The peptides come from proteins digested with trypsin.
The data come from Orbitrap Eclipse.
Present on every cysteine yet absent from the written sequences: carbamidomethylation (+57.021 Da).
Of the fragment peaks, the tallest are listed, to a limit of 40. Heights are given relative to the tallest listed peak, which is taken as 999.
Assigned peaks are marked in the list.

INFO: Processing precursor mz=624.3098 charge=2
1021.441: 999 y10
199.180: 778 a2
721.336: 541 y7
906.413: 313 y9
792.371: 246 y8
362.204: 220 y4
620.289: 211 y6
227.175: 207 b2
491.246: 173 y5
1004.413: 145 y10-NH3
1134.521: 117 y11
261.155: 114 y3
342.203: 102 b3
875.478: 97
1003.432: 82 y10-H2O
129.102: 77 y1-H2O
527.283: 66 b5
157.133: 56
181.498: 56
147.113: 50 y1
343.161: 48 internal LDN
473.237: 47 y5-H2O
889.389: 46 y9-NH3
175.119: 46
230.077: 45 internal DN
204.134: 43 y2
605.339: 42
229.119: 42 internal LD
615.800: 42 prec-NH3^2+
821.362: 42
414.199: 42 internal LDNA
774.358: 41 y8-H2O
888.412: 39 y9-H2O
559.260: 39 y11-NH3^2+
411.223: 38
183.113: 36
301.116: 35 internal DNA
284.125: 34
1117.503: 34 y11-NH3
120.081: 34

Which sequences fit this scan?
* LLDNATEETGGK, 99%

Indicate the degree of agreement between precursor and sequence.
Error +0.8 ppm vs. calculated m/z 624.3093.